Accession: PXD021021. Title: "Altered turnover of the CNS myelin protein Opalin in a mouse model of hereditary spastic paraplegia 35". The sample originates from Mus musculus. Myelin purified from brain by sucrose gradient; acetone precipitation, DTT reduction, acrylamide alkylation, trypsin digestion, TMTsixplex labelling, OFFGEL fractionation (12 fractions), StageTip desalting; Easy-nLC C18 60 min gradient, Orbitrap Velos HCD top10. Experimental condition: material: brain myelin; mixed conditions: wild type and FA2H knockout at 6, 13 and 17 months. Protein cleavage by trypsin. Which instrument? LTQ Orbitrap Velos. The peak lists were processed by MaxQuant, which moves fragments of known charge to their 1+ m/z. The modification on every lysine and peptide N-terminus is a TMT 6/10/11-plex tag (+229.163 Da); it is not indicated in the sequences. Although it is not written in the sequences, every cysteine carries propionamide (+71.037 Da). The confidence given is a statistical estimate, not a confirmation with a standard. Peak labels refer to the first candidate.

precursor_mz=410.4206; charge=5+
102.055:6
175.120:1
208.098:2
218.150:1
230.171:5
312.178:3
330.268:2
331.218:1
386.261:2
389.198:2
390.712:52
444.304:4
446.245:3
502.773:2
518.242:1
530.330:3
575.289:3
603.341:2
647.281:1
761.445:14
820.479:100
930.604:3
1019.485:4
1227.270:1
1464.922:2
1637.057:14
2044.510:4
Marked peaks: 175.120: y1, 312.178: y2, 1019.485: y9, 446.245: b2, 575.289: b3, 102.055: imm(E), 230.171: cleaved tag
First choice: DTEPKPGLHGMDHR (prob. 90%)
Elemental formula: C82[13C]8H144N24[15N]2O26S | Error: -0.4 ppm | Bond coverage: 5 of 13 | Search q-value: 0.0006 | Protein: IQ motif and SEC7 domain-containing protein 1 (Iqsec1, Q8R0S2) | Observed mass: 2047.067 Da